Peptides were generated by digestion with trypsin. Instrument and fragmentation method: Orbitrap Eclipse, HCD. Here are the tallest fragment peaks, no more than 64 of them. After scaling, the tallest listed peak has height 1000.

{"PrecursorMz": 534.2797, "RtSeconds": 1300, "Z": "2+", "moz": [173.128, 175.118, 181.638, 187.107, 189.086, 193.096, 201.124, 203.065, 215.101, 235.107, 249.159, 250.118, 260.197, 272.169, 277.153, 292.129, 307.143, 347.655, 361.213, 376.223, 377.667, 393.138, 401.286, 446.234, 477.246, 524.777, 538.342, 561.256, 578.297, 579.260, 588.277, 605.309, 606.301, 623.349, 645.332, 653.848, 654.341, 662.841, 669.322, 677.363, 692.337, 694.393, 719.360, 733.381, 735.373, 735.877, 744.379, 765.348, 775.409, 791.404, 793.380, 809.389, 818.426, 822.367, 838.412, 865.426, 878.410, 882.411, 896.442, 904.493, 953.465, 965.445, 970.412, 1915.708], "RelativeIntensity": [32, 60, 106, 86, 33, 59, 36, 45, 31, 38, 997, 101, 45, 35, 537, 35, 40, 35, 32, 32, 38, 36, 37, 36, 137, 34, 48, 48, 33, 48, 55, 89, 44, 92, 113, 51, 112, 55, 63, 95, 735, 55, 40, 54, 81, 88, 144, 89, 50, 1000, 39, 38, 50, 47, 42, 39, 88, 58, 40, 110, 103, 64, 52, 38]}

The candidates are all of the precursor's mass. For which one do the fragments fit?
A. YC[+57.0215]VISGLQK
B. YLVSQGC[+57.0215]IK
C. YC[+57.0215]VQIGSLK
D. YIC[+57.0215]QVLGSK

B = YLVSQGC[+57.0215]IK. For the b and y ions, the match counts are 2 for A, 8 for B, 2 for C and 3 for D.

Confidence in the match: very strong
Ions assigned: 187.11 = internal-VS; 249.16 = a2; 260.20 = y2; 277.15 = b2; 376.22 = b3; 477.25 = y4; 588.28 = y5-NH3; 605.31 = y5; 692.34 = y6; 791.40 = y7; 904.49 = y8